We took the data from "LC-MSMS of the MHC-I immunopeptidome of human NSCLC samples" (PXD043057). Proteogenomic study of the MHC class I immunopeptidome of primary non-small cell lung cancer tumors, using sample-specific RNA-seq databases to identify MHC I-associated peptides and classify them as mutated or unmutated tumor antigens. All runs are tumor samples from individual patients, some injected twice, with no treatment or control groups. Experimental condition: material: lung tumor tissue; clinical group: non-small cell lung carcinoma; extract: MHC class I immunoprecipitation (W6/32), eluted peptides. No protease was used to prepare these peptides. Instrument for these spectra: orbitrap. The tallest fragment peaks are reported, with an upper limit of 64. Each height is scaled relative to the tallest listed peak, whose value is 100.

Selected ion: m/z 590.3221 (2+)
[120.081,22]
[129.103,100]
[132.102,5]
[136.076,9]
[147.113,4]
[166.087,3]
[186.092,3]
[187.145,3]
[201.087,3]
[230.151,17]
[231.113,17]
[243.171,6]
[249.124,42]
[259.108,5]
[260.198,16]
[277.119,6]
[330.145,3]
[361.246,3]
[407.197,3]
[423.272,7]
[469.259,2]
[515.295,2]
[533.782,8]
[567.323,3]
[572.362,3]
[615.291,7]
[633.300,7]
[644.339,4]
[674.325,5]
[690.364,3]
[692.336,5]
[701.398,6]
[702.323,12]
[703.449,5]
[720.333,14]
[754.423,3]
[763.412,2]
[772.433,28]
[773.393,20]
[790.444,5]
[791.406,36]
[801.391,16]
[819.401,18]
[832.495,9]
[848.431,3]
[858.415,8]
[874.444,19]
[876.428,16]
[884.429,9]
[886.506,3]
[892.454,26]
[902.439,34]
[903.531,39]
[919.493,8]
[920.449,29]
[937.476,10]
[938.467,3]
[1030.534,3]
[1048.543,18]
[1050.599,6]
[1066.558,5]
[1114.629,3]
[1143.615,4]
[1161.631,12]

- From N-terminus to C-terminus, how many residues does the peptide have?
  It has 10 residues.

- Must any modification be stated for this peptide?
  Nope.

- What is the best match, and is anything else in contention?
  EFAERSVTKL
Match probability: 99%

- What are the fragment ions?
  132.10	y1 +L
260.20	y2 +K
361.25	y3 +T
703.45	y6 +RSV
832.50	y7 +E
903.53	y8 +A
1050.60	y9 +F
277.12	b2 +EF
633.30	b5 +AER
720.33	b6 +S
819.40	b7 +V
920.45	b8 +T
1048.54	b9 +K
243.17	y2-NH3
886.51	y8-NH3
259.11	b2-H2O
330.15	b3-H2O
615.29	b5-H2O
702.32	b6-H2O
801.39	b7-H2O
902.44	b8-H2O
1030.53	b9-H2O
249.12	a2
692.34	a6
791.41	a7
892.45	a8
201.09	int(AE)
230.15	int(TK)
120.08	imm F

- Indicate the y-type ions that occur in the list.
  y1, y2, y3, y6, y7, y8 and y9.

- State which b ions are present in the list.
  b2, b5, b6, b7, b8 and b9.

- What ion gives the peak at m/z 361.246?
  At m/z 361.246: y3, corresponding to the last 3 residues (TKL), charge 1+.